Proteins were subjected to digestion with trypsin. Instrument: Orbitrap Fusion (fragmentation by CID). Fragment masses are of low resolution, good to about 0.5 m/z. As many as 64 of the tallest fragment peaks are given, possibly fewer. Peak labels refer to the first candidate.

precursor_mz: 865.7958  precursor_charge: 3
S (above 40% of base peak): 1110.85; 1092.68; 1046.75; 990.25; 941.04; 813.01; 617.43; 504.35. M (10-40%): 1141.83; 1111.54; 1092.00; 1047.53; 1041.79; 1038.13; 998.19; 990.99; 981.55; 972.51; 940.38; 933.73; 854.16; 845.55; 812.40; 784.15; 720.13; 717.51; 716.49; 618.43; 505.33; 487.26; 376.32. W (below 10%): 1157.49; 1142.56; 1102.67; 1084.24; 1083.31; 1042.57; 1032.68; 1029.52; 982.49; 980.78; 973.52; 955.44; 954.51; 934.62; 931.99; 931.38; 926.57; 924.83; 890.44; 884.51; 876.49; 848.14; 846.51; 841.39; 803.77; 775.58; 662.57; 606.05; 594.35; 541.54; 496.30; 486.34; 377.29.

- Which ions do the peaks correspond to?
  376.32 -> y1 | 377.29 -> y1 isotope | 496.30 -> b5-18 | 504.35 -> y2 | 505.33 -> y2 isotope | 541.54 -> y7^2+ | 606.05 -> y8^2+ | 617.43 -> y3 | 618.43 -> y3 isotope | 662.57 -> y9^2+ | 716.49 -> y4 | 717.51 -> y4 isotope | 720.13 -> y10^2+ | 784.15 -> y11^2+ | 812.40 -> y12^2+ | 841.39 -> b8-18 | 845.55 -> y5 | 846.51 -> y5 isotope | 926.57 -> y6-18 | 933.73 -> y14^2+ | 940.38 -> b17^2+ | 954.51 -> b9-18 | 955.44 -> b9-18 isotope | 972.51 -> b9 | 973.52 -> b9 isotope | 990.25 -> b18^2+ | 998.19 -> y15^2+ | 1029.52 -> b10 | 1041.79 -> y16^2+ | 1046.75 -> b19^2+ | 1083.31 -> y17-18^2+ | 1092.00 -> y17^2+ | 1110.85 -> b20^2+ | 1141.83 -> y18^2+ | 1157.49 -> b11

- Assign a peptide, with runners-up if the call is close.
  EAIVTSEELGQDLEHVEVLQK(tmt)
How sure: near certain, 99%

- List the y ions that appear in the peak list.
  y1, y2, y3, y4, y5, y7, y8, y9, y10, y11, y12, y14, y15, y16, y17 and y18.